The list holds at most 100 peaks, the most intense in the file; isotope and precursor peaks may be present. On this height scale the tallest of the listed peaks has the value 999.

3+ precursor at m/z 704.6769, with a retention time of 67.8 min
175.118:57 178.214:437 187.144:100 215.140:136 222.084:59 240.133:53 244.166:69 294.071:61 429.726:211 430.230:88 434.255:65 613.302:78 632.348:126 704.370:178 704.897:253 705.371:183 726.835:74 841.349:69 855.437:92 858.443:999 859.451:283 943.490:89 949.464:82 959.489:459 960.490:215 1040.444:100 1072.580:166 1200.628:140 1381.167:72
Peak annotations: y1 = 175.12 | a2 = 187.14 | b2 = 215.14 | y6++ = 429.73 | y6++ M+1 = 430.23 | y4 = 632.35 | b7 = 841.35 | y6 = 858.44 | y6 M+1 = 859.45 | y15++ = 949.46 | y7 = 959.49 | y7 M+1 = 960.49 | b9 = 1040.44 | y8 = 1072.58 | y9 = 1200.63
Proposed peptide: LTDFGFC(cam)AQITPEQSK(gg)R - almost certain
Modified residues: carbamidomethylation on C7 and a diglycine remnant of ubiquitin on K16 | Precursor mass error: -0.8 ppm | Matched intensity: 65% | Cleavages seen: 8 of 16 | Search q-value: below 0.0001 | Neutral mass: 2111.009 Da

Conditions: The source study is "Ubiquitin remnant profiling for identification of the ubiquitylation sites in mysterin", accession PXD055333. Organism(s): Homo sapiens. The sample: strain: HEK293T; material: cells; genotype: mysterin RING finger mutant (H4014N) overexpression; extract: K-ε-GG ubiquitin remnant peptide enrichment. The proteins had been digested by trypsin. Peptides were fragmented with HCD and the spectra were recorded on Orbitrap Fusion Lumos.